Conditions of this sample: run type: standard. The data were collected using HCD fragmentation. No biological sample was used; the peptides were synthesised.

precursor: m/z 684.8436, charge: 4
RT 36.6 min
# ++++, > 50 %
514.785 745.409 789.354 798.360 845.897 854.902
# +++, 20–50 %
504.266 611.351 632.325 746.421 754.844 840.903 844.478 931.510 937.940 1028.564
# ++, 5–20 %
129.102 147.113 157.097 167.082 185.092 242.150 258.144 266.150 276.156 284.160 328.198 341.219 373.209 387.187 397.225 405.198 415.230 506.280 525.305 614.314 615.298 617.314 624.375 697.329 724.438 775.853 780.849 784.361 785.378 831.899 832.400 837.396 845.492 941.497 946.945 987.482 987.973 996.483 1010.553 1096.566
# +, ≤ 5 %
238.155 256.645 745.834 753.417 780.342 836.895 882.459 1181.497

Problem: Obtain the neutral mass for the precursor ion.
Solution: From (m/z − 1.00728) × 4 we get 2735.345 Da.

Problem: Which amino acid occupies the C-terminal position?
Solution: The residue is lysine (K).

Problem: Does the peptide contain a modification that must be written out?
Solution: Yes. The peptide carries the following: carbamidomethylation on C13.

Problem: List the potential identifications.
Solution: KGAASPVLQEDHC(+57.02)DSLPSVLQVEEK (confident)

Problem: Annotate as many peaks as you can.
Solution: y1 +K 147.113, y2 +E 276.156, y3 +E 405.198, y4 +V 504.266, y5 +Q 632.325, y6 +L 745.409, y6^2+ 373.209, y7 +V 844.478, y8 +S 931.510, y9 +P 1028.564, y9^2+ 514.785, b4 328.198, b5 +S 415.230, b6^2+ +P 256.645, b7 +V 611.351, b8 +L 724.438, b11 +QED 1096.566, b12^2+ +H 617.314, b13^2+ +C(+57.02) 697.329, b14^2+ +D 754.844, b15^2+ +S 798.360, b16^2+ +L 854.902, b18^2+ +PS 946.945, b19^2+ +V 996.483, y1-18 129.102, y2-18 258.144, y3-18 387.187, y5-18 614.314, y5-17 615.298, y9-18 1010.553, b14-18^2+ 745.834, b15-18^2+ 789.354, b16-18^2+ 845.897, b18-18^2+ 937.940, b19-18^2+ 987.482, b19-17^2+ 987.973, int(SP-28) 157.097, int(SP-18) 167.082, int(SP) 185.092, int(LQ) 242.150, int(SPV-18) 266.150, int(SPV) 284.160, int(VLQ) 341.219, int(PSVLQ) 525.305, int(PSVLQV) 624.375

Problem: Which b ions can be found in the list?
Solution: b4, b5, b6, b7, b8, b11, b12, b13, b14, b15, b16, b18 and b19.

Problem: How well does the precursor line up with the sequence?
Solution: The mass error is +0.6 ppm, as the calculated m/z is 684.8432.

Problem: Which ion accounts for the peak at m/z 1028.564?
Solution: The ion observed at m/z 1028.564 is y9. It represents the last 9 residues (PSVLQVEEK), charge 1+.